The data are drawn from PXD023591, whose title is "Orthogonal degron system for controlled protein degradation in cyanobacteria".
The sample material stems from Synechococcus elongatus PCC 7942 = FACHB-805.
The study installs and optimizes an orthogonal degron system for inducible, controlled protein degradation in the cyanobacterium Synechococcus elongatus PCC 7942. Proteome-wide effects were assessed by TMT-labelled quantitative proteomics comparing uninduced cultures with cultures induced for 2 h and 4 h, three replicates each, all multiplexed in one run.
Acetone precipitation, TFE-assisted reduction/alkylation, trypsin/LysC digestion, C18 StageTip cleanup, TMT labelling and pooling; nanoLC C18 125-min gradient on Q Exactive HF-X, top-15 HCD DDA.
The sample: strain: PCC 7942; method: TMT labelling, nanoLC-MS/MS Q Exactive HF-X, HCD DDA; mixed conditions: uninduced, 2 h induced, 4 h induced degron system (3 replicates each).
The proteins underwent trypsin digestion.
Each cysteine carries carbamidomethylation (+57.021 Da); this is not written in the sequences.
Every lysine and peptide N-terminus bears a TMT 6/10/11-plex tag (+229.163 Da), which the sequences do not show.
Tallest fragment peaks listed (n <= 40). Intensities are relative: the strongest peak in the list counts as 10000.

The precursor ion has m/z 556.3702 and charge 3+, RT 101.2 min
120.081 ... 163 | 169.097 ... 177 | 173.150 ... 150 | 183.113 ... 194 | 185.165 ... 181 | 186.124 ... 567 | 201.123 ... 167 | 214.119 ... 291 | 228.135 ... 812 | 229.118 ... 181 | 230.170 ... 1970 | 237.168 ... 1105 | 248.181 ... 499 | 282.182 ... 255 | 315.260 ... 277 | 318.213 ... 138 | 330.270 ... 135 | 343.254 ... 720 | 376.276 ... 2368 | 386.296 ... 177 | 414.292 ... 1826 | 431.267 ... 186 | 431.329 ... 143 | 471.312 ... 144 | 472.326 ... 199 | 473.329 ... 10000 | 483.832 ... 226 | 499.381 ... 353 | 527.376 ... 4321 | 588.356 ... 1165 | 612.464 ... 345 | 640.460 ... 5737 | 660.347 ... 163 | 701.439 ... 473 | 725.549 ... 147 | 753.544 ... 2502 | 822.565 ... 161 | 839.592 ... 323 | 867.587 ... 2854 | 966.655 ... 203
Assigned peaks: y1 +K = 376.276; y2 +P = 473.329; y2++ = 237.168; y3 +D = 588.356; y4 +I = 701.439; b1 +L = 343.254; b2 +A = 414.292; b3 +L = 527.376; b4 +L = 640.460; b5 +L = 753.544; b6 +N = 867.587; b7 +V = 966.655; a1 = 315.260; a2 = 386.296; a3 = 499.381; a4 = 612.464; a5 = 725.549; a6 = 839.592; int. NV-CO = 186.124; int. ID-CO = 201.123; int. NV = 214.119; int. LN = 228.135; int. ID = 229.118; intact tag = 230.170
Shortlist:
#1 LALLLNVIDPK (confidence 0.99)
Error: +5.3 ppm | Share of listed intensity explained: 93% | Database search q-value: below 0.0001 | Source protein: Mg-protoporphyrin IX chelatase (Synpcc7942_0583, Q31QQ4) | Observed mass: 1666.089 Da | Order taken from the database: none